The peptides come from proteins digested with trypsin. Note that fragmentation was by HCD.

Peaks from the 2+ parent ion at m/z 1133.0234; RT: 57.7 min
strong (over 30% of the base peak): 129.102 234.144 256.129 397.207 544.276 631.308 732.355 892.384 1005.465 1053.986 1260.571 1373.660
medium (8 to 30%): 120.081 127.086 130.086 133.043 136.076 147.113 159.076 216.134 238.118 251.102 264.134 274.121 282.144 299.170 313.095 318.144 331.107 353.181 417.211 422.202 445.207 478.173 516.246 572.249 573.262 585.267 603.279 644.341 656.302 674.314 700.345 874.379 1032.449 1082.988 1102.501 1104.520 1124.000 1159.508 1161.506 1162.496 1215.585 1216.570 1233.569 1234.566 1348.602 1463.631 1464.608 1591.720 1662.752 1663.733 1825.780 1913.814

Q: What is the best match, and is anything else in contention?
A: TGPPSYAKDDEVIC(+57.02)TSFYSK
Reliability: 99%

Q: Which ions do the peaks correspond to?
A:
mz,ion
147.113,y1
234.144,y2
397.207,y3
544.276,y4
631.308,y5
732.355,y6
892.384,y7
1005.465,y8
1233.569,y10
1348.602,y11
1463.631,y12
1591.720,y13
1662.752,y14
1053.986,y18²⁺
159.076,b2
256.129,b3
353.181,b4
603.279,b6
674.314,b7
1161.506,b11
1260.571,b12
1373.660,b13
129.102,y1-H2O
130.086,y1-NH3
216.134,y2-H2O
874.379,y7-H2O
238.118,b3-H2O
422.202,b5-H2O
585.267,b6-H2O
656.302,b7-H2O
572.249,b11-H2O²⁺
251.102,internal SY
264.134,internal PPS-H2O
274.121,internal IC(+57.02)
282.144,internal PPS
445.207,internal PPSY
516.246,internal PPSYA
644.341,internal PPSYAK
120.081,immonium F
133.043,immonium C(cam)
136.076,immonium Y
1234.566,y10 M+1

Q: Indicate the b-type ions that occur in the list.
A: b2, b3, b4, b6, b7, b11, b12 and b13.

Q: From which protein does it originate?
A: Laminin subunit alpha-2 (LAMA2, P24043), residues 186 to 205.